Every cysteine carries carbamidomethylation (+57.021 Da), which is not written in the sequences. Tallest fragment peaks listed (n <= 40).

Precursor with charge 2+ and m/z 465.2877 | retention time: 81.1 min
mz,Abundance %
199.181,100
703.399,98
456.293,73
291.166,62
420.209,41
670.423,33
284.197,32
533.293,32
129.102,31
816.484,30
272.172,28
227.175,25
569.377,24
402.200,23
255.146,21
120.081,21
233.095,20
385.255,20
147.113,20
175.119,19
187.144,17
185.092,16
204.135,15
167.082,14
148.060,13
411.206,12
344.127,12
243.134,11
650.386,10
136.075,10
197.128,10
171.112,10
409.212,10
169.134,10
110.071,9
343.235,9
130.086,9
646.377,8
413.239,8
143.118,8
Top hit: ILGLIESGK (secure)
Modifications: none
Error: +1.6 ppm
Intensity explained: 58%
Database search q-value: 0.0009
Stretches of unproven order: none
Peaks accounted for: 129.10 is y1-H2O+, 130.09 is y1-NH3+, 143.12 is internal LG-CO, 147.11 is y1+, 171.11 is internal LG, 199.18 is a2+, 204.14 is y2+, 227.18 is b2+, 243.13 is internal IE, 284.20 is b3+, 291.17 is y3+, 402.20 is y4-H2O+, 413.24 is internal GLIE, 420.21 is y4+, 533.29 is y5+, 646.38 is y6+, 703.40 is y7+, 816.48 is y8+
Further peaks fit a co-eluting peptide: EMTIAIPR [z=2] - 175.12 is y1+, 272.17 is y2+, 385.26 is y3+, 456.29 is y4+, 569.38 is y5+, 670.42 is y6+

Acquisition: organism=Dreissena rostriformis bugensis. Conditions of this sample: material: digestive gland. Digestion enzyme: trypsin. Spectrometer: Q Exactive HF-X.